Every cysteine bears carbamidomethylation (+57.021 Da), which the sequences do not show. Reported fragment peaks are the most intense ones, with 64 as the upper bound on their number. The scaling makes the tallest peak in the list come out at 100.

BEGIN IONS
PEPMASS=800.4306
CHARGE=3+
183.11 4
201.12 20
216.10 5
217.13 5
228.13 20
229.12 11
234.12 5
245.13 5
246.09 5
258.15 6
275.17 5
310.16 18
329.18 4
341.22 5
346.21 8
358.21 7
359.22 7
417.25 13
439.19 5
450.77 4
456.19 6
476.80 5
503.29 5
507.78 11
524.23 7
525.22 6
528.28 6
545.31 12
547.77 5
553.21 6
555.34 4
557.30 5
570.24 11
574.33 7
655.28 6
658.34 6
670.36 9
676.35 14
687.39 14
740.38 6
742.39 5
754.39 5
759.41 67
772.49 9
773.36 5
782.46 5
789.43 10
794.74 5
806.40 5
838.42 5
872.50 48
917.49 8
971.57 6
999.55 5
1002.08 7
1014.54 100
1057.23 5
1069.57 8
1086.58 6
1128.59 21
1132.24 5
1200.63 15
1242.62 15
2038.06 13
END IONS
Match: DISQLTDLLSINDVIGQATLNR
P(correct): 99%
Modifications: none | Molecular formula: C102H175N29O37 | Calculated monoisotopic mass: 2398.2704 Da | Share of listed intensity explained: 32% | Cleavages seen: 12 of 21 | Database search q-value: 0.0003 | Observed mass: 2398.270 Da | Residues the ladder does not order: D1-I2, S3-L5, N12-D13, G16-Q17, T19-R22
Identified fragments: 201.12 a2, 229.12 b2, 329.18 internal-ISQ, 503.29 y4, 557.30 b5, 574.33 y5, 658.34 b6, 742.39 y7-NH3, 759.41 y7, 773.36 b7, 872.50 y8, 971.57 y9, 999.55 b9, 1069.57 y10-NH3, 1086.58 b10, 1200.63 y11

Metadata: In terms of species, the sample is from Saccharomyces cerevisiae. Sample details: material: affinity pull-down eluate. Peptides were produced with trypsin as the protease. Note that the instrument was Orbitrap Fusion Lumos. Multiply charged fragments may be listed at their singly charged m/z, since the data were charge-deconvoluted.